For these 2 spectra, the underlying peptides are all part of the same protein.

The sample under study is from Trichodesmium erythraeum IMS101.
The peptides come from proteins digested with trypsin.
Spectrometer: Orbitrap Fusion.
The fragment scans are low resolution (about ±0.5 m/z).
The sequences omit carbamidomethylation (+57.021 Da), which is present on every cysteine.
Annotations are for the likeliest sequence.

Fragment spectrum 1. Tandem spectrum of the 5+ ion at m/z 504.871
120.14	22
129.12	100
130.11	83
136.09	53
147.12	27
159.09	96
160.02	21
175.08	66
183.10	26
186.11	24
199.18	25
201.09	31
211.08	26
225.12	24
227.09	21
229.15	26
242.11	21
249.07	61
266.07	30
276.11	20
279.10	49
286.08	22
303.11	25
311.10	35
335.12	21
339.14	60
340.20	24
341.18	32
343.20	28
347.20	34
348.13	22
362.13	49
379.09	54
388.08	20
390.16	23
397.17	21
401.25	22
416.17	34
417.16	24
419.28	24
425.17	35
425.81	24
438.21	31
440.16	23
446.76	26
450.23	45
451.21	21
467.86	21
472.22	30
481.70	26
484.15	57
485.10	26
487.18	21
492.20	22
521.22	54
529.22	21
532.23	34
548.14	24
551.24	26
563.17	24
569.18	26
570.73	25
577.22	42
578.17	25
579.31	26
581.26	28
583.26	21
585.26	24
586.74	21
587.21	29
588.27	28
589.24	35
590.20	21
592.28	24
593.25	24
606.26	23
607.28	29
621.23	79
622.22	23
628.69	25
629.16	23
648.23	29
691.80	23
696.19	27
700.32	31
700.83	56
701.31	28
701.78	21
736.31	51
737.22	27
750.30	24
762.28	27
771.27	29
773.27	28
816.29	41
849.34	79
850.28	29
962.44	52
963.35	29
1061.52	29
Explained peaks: 159.09 Imm-W | 175.08 y(1) | 249.07 b(2)-NH3 | 266.07 b(2) | 311.10 y(5)++ | 347.20 y(3) | 362.13 b(3)-NH3 | 379.09 b(3) | 425.17 y(7)++ | 440.16 b(7)++ | 484.15 y(4) | 492.20 b(4) | 577.22 y(16)+++ | 589.24 b(5)-NH3 | 606.26 b(5) | 621.23 y(5) | 622.22 y(5) 13C | 700.83 y(12)++ | 736.31 y(6) | 737.22 y(6) 13C | 849.34 y(7) | 850.28 y(7) 13C | 962.44 y(8) | 963.35 y(8) 13C | 1061.52 y(9)
Best candidate: QHLLNWSGGKPLQVLIDHHGDR (confidence 99%)

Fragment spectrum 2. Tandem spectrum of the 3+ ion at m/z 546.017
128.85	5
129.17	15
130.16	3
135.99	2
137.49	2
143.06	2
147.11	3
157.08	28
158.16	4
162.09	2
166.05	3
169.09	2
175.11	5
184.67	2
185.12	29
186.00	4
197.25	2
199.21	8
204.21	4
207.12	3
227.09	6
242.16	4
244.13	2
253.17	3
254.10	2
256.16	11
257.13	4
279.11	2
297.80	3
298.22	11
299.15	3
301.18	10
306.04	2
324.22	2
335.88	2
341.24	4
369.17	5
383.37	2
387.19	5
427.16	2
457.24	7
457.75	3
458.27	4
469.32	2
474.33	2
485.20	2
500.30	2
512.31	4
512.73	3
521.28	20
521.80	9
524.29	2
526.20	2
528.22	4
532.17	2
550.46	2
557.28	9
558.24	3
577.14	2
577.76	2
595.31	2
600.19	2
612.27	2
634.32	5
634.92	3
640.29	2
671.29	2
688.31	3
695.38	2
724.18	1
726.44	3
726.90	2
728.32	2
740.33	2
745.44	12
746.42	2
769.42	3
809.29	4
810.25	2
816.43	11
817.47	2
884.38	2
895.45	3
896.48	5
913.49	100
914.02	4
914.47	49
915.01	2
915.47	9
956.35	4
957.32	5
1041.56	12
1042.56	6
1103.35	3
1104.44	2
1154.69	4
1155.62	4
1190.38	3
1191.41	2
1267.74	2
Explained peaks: 157.08 a(2) or y(1)-H2O | 175.11 y(1) | 185.12 b(2) | 256.16 b(3) | 279.11 y(5)++ | 298.22 b(6)++ | 341.24 a(4) | 387.19 y(3) | 457.24 y(9)++ | 521.28 y(10)++ | 557.28 y(5) | 558.24 y(5) 13C | 577.76 y(11)++ | 595.31 b(6) | 634.32 y(12)++ | 688.31 y(6) | 726.44 y(14)++ | 745.44 y(7) | 746.42 y(7) 13C | 816.43 y(8) | 817.47 y(8) 13C | 896.48 y(9)-NH3 | 913.49 y(9) | 1041.56 y(10) | 1042.56 y(10) 13C | 1154.69 y(11) | 1267.74 y(12)
Best candidate: ALAILIKPAGMGLLVR (confidence 99%)

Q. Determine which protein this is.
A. Ribonuclease, Rne/Rng family (Tery_0483, Q118Y5).

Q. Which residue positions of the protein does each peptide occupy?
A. ALAILIKPAGMGLLVR (145-160), QHLLNWSGGKPLQVLIDHHGDR (233-254).

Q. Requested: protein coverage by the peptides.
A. Sequence coverage is 6% (38 of 682 residues).